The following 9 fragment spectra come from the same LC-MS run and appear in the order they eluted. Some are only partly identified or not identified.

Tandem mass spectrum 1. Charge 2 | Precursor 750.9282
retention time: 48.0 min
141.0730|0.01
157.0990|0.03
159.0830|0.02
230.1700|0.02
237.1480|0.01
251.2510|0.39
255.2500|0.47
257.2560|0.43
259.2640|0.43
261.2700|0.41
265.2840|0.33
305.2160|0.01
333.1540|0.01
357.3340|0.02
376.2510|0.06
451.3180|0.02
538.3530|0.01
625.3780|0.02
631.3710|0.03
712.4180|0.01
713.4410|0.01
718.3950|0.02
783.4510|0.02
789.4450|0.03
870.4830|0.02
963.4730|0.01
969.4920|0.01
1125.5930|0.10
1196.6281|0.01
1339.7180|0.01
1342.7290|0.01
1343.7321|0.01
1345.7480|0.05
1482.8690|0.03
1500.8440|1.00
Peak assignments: 451.3180 (y1 +K[+304.2071]) | 538.3530 (y2 +S) | 625.3780 (y3 +S) | 712.4180 (y4 +S) | 783.4510 (y5 +A) | 870.4830 (y6 +S) | 1125.5930 (y9 +PSA) | 376.2510 (b1 +[+304.2071]-A) | 631.3710 (b4 +PSA) | 718.3950 (b5 +S) | 789.4450 (b6 +A) | 1500.8440 (prec) | 305.2160 (whole tag)
Best match: [+304.2071]-APSASASSSK[+304.2071]
Probability: 0.90
Error: -1.5 ppm
Share of listed intensity explained: 33%
Measured neutral mass: 1499.842 Da
Cleavage: one end was not made by the enzyme
Order not fixed by the main ion series: P2-A4

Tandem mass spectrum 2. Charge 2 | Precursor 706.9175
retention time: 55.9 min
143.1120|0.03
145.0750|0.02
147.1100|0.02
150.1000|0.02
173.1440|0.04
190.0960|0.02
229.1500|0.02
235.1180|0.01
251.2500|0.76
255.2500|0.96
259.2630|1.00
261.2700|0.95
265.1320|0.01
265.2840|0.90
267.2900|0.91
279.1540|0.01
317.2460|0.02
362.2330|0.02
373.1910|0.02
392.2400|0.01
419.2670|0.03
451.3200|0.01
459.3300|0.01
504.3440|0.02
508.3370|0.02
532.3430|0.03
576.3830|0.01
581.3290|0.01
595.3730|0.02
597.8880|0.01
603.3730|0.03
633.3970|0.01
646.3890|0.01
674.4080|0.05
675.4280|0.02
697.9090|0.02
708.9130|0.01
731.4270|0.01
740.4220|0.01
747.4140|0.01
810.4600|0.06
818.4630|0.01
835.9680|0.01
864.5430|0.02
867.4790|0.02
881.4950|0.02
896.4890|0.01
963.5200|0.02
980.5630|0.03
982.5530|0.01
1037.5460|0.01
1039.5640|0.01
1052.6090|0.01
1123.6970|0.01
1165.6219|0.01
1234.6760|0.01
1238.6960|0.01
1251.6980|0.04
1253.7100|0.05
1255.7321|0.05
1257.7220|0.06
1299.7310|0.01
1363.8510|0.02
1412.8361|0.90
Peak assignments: 451.3200 (y1 +K[+304.2071]) | 508.3370 (y2 +G) | 595.3730 (y3 +S) | 810.4600 (y6 +AGS) | 881.4950 (y7 +A) | 362.2330 (b1 +[+304.2071]-G) | 532.3430 (b3 +GI) | 603.3730 (b4 +A) | 674.4080 (b5 +A) | 731.4270 (b6 +G) | 818.4630 (b7 +S) | 504.3440 (a3) | 697.9090 (prec-H2O²⁺)
Best match: [+304.2071]-GGIAAGSSGK[+304.2071]
Probability: 0.90
Error: -5.4 ppm
Share of listed intensity explained: 4%
Measured neutral mass: 1411.820 Da
Cleavage: one end was not made by the enzyme
Order not fixed by the main ion series: G2-I3

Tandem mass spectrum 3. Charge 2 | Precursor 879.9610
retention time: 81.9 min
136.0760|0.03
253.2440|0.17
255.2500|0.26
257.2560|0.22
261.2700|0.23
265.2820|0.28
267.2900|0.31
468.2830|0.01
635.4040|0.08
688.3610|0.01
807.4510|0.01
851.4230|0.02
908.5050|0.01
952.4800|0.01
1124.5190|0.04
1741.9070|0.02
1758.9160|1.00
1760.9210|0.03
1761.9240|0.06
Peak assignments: 635.4040 (y3 +PSK[+304.2071]) | 807.4510 (y5 +GD) | 908.5050 (y6 +T) | 688.3610 (b3 +[+304.2071]-YGY) | 851.4230 (b4 +Y) | 952.4800 (b5 +T) | 1124.5190 (b7 +GD) | 1758.9160 (prec) | 136.0760 (imm. Y)
Best match: [+304.2071]-YGYYTGDPSK[+304.2071]
Probability: 0.90
Error: -2.7 ppm
Share of listed intensity explained: 44%
Measured neutral mass: 1757.907 Da
Cleavage: one end was not made by the enzyme
Order not fixed by the main ion series: Y1-Y3, G6-D7, P8-K10

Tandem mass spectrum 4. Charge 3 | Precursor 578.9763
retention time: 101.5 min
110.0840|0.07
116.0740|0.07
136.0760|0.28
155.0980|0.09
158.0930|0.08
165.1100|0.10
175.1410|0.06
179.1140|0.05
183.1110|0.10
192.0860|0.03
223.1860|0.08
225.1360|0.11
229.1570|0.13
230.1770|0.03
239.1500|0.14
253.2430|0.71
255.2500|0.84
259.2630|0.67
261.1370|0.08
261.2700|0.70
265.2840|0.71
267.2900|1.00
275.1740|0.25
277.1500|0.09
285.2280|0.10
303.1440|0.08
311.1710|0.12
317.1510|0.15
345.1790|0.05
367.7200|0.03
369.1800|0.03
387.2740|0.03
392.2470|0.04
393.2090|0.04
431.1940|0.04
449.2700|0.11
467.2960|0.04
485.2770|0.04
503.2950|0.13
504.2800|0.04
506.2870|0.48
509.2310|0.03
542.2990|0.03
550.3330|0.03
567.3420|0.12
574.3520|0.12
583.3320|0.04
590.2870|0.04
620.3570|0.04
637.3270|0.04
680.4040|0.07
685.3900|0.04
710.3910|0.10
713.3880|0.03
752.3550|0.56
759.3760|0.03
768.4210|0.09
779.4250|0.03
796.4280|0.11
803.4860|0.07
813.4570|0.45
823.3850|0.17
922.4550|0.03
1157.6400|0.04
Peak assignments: 503.2950 (y5) | 685.3900 (y7 +T[-18.0106]V) | 813.4570 (y8 +Q) | 392.2470 (b1 +[+304.2071]-S) | 449.2700 (b2 +G) | 506.2870 (b3 +G) | 637.3270 (b4 +M) | 752.3550 (b5 +D) | 823.3850 (b6 +A) | 922.4550 (b7 +V) | 158.0930 (y1-NH3) | 485.2770 (y5-H2O) | 796.4280 (y8-NH3) | 311.1710 (internal VQT[-18.0106])
Best match: [+304.2071]-SGGMDAVQT[-18.0106]VTGGLR
Probability: 0.85
Competing matches: something else (0.15)
Error: +0.9 ppm
Share of listed intensity explained: 23%
Measured neutral mass: 1733.907 Da
Order not fixed by the main ion series: T9-V10, T11-R15

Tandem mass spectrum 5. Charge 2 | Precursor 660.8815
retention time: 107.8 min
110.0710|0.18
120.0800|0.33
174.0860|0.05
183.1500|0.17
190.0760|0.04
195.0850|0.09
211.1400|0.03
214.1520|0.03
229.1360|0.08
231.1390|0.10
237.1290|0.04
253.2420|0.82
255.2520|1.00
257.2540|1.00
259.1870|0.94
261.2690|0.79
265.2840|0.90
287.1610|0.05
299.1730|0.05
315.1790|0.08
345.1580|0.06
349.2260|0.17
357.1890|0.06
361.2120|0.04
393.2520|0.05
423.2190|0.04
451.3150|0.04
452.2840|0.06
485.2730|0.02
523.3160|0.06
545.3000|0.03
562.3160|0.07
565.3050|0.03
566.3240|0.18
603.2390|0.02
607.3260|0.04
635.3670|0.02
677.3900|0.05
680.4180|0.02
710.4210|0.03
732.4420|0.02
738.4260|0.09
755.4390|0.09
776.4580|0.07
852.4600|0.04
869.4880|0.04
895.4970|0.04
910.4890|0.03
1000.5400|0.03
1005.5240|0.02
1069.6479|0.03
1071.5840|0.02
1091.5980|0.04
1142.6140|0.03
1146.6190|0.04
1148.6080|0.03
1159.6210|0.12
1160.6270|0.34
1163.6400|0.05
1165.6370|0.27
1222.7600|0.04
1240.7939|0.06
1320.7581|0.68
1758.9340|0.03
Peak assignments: 545.3000 (y4) | 755.4390 (y6 +PL) | 869.4880 (y7 +N) | 452.2840 (b1 +[+304.2071]-F) | 566.3240 (b2 +N) | 776.4580 (b4 +PL) | 738.4260 (y6-NH3) | 852.4600 (y7-NH3) | 1320.7581 (prec) | 120.0800 (imm. F)
Best match: [+304.2071]-FNPLQIER
Probability: 0.30
Competing matches: something else (0.70)
Measured neutral mass: 1319.748 Da

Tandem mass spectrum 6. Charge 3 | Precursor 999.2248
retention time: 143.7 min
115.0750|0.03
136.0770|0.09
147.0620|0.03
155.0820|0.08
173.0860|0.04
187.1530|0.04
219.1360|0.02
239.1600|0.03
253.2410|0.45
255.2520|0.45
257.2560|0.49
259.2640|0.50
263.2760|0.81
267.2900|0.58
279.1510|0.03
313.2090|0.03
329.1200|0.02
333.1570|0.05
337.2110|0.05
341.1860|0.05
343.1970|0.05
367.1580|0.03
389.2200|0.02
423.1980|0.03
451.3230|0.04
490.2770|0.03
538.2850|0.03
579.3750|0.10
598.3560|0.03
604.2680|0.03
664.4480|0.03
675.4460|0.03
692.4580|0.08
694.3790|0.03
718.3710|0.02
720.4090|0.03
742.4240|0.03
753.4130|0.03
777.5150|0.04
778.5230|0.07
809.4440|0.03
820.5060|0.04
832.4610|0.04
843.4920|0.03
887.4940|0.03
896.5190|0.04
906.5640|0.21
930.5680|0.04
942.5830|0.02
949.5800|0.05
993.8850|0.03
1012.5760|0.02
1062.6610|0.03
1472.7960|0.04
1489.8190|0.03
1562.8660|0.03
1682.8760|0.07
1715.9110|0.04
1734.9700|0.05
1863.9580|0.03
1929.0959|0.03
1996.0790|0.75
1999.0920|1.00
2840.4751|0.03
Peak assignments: 451.3230 (y1 +K[+304.2071]) | 579.3750 (y2 +Q) | 692.4580 (y3 +L) | 820.5060 (y4 +Q) | 664.4480 (b3 +[+304.2071]-IVF) | 777.5150 (b4 +I) | 906.5640 (b5 +E) | 1863.9580 (b14) | 675.4460 (y3-NH3)
Best match: [+304.2071]-IVFIEPTDQGTQTEALQQLQK[+304.2071]
Probability: 0.90
Error: +0.1 ppm
Share of listed intensity explained: 8%
Measured neutral mass: 2994.653 Da
Cleavage: one end was not made by the enzyme
Order not fixed by the main ion series: I1-F3, P6-E14, A15-Q17

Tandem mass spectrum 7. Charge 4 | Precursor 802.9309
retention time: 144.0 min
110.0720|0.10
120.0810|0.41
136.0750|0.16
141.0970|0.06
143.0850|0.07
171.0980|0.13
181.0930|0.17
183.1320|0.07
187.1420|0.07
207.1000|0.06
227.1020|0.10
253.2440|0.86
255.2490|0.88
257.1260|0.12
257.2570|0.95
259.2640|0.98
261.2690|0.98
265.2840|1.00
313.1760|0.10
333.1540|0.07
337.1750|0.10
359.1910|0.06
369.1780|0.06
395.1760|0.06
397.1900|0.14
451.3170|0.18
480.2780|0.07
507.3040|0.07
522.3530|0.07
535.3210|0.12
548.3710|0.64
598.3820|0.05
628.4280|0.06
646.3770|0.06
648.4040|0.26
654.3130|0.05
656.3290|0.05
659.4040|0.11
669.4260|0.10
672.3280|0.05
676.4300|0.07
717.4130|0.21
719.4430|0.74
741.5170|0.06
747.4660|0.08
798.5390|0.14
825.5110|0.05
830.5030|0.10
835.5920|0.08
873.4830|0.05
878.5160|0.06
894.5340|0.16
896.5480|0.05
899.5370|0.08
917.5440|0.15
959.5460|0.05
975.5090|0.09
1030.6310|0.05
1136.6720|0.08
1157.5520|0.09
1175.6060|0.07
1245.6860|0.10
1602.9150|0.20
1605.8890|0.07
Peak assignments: 451.3170 (y1 +K[+304.2071]) | 548.3710 (y2 +P) | 676.4300 (y3 +Q) | 747.4660 (y4 +A) | 894.5340 (y5 +F) | 535.3210 (b2 +[+304.2071]-MV) | 648.4040 (b3 +L) | 719.4430 (b4 +A) | 917.5440 (b6 +PT) | 1030.6310 (b7 +L) | 659.4040 (y3-NH3) | 899.5370 (b6-H2O) | 672.3280 (internal PEVFAQ) | 120.0810 (imm. F)
Best match: [+304.2071]-MVLAPTLQSMQQNQDPEVFAQPK[+304.2071]
Probability: 0.90
Error: +0.9 ppm
Share of listed intensity explained: 25%
Measured neutral mass: 3207.694 Da
Cleavage: one end was not made by the enzyme
Order not fixed by the main ion series: M1-V2, P5-T6, Q8-V18

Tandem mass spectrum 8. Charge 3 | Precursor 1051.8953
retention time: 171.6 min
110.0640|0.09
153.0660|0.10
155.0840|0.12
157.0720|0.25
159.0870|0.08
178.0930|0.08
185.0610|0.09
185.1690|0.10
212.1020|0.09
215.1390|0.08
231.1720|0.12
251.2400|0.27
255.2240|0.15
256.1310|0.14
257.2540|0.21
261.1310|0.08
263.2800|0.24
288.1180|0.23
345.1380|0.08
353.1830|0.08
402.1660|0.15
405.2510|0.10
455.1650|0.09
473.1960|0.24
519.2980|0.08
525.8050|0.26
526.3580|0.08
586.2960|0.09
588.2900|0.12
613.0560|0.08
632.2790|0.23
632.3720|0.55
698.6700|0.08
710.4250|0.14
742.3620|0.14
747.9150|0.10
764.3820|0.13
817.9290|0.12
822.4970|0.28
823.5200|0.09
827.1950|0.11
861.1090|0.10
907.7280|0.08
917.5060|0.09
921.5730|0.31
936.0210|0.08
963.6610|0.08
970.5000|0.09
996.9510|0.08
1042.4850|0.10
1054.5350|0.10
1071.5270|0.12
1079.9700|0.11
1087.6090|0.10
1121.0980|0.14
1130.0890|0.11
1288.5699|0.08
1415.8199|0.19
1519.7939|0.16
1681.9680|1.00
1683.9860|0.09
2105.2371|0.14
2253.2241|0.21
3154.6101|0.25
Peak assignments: 288.1180 (y3 +PGD) | 345.1380 (y4 +G) | 402.1660 (y5 +G) | 473.1960 (y6 +A) | 1288.5699 (y14) | 822.4970 (b5) | 921.5730 (b6 +V) | 1681.9680 (b13) | 212.1020 (internal GGP) | 632.3720 (internal PPPLNL)
Best match: [+304.2071]-FSAVLVEPPPLNLPSASLSSQELAGGPGD
Probability: 0.90
Error: +2.4 ppm
Share of listed intensity explained: 31%
Measured neutral mass: 3152.664 Da
Cleavage: one end was not made by the enzyme
Order not fixed by the main ion series: F1-L5, E7-L13, P14-S15, A16-L23, P27-D29

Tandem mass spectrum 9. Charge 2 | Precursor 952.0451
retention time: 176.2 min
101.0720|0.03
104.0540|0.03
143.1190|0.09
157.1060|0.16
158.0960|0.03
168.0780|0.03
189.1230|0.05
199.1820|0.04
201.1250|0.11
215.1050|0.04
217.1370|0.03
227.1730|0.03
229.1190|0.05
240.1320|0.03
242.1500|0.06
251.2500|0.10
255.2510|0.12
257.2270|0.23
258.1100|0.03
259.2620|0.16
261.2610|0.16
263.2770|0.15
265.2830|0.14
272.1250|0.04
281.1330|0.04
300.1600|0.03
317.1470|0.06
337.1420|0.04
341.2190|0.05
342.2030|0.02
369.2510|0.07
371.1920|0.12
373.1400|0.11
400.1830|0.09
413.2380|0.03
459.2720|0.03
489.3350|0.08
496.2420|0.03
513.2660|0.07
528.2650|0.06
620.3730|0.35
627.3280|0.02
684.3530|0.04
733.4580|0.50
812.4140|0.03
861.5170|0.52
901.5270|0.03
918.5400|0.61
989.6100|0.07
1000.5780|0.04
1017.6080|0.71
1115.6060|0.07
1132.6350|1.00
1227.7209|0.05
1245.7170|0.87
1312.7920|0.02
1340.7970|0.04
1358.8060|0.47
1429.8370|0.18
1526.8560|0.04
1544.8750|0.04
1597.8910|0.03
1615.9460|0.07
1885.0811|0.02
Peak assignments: 189.1230 (y2 +AV) | 489.3350 (b2 +[+304.2071]-AL) | 620.3730 (b3 +M) | 733.4580 (b4 +L) | 861.5170 (b5 +Q) | 918.5400 (b6 +G) | 1017.6080 (b7 +V) | 1132.6350 (b8 +D) | 1245.7170 (b9 +L) | 1358.8060 (b10 +L) | 1429.8370 (b11 +A) | 1544.8750 (b12 +D) | 341.2190 (y4-H2O) | 1000.5780 (b7-NH3) | 1115.6060 (b8-NH3) | 1340.7970 (b10-H2O) | 1526.8560 (b12-H2O) | 1597.8910 (b13-H2O) | 989.6100 (a7) | 199.1820 (internal LL-CO) | 201.1250 (internal DL-CO) | 227.1730 (internal LL) | 229.1190 (internal DL) | 242.1500 (internal LQ) | 258.1100 (internal ADA) | 272.1250 (internal GVD) | 342.2030 (internal DLL) | 371.1920 (internal LADA) | 400.1830 (internal QGVD) | 413.2380 (internal DLLA) | 101.0720 (imm. Q) | 104.0540 (imm. M)
Best match: [+304.2071]-ALMLQGVDLLADAVAV
Probability: 0.99
Error: -3.4 ppm
Share of listed intensity explained: 74%
Measured neutral mass: 1902.076 Da
Cleavage: one end was not made by the enzyme
Order not fixed by the main ion series: A1-L2, A13-V14, A15-V16

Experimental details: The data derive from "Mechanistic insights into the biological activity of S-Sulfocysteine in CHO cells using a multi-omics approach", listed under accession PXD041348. Sample species: Cricetulus griseus. Recorded for this sample: run type: fraction series; strain: CHO-K1 GS; material: cells; extract: tryptic peptides, high pH reversed-phase fraction; fraction: fraction 3. Digestion protease: trypsin. Instrument for these spectra: timsTOF Pro.